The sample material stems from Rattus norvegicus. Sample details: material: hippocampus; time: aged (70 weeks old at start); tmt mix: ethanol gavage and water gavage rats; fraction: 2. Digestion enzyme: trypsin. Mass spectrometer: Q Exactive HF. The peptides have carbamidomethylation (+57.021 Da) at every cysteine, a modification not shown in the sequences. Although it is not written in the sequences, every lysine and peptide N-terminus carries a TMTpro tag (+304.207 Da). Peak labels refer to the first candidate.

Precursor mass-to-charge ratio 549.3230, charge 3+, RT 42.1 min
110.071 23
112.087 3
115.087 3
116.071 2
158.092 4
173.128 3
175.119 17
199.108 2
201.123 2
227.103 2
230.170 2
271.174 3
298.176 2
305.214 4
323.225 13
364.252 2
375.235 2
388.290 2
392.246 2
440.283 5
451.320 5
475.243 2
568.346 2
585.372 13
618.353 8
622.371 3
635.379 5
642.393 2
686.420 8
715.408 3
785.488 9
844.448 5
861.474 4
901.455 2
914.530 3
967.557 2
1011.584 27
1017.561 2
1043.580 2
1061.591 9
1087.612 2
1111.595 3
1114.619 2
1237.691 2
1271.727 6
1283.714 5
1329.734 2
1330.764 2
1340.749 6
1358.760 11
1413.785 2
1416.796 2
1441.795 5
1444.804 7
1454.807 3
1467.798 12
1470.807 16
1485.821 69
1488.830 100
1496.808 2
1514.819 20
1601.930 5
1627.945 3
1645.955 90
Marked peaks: {"imm R-17": 112.087, "y1-17": 158.092, "y1": 175.119, "y2-17": 271.174, "internal-VTP": 298.176, "intact tag": 305.214, "a1": 364.252, "y3": 375.235, "b1": 392.246, "y5-17": 568.346, "y5": 585.372, "b3-17": 618.353, "b3": 635.379, "y6": 686.420, "b4-17": 715.408, "y7": 785.488, "b5-17": 844.448, "b5": 861.474, "y8": 914.530, "y9": 1011.584, "b7-18": 1043.580, "b7": 1061.591, "y11-17": 1237.691, "b9": 1271.727, "a10": 1330.764, "b10-18": 1340.749, "b10": 1358.760, "b11-17": 1454.807, "prec": 1645.955}
Call: SSRPEVTPISLR
Chance of being right: 99%
Modified residues: only the fixed ones; Precursor mass error: -0.7 ppm; Explained intensity: 43%; Cleavages seen: 9 of 11; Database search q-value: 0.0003; Order not fixed by the main ion series: S2-R3, P8-I9